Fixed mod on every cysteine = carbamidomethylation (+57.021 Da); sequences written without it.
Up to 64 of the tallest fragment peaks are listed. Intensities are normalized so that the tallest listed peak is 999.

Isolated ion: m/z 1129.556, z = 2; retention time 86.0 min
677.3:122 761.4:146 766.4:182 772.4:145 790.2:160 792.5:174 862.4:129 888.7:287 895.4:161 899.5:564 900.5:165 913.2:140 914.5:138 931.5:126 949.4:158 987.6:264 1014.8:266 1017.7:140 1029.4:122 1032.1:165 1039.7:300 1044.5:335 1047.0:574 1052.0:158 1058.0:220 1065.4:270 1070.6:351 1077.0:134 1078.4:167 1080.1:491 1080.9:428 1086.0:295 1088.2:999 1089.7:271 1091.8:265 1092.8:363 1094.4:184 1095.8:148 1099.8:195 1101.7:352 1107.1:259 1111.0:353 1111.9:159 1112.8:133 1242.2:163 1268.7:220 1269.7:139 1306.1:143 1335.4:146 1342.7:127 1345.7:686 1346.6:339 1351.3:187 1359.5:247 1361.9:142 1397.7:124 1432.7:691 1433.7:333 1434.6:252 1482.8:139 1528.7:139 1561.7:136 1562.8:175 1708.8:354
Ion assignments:
| m/z | ion |
|---|---|
| 895.4 | b8-H2O |
| 899.5 | y9 |
| 900.5 | y9 isotope |
| 1345.7 | y13 |
| 1346.6 | y13 isotope |
| 1359.5 | b12 |
| 1432.7 | y14 |
| 1433.7 | y14 isotope |
| 1561.7 | y15 |
| 1708.8 | y16 |
Candidates, best first:
1. FTMGLFESPYADPSLVGELGK (90%)
PTMs: none | Formula: C104H156N22O32S | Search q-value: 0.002 | Measured neutral mass: 2257.097 Da | Order not shown by the fragments: F1-L5, P9-D12, P13-K21

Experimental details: Digestion of the proteins employed trypsin. Fragmentation method: CID. Expect fragment mass errors of up to 0.5 m/z.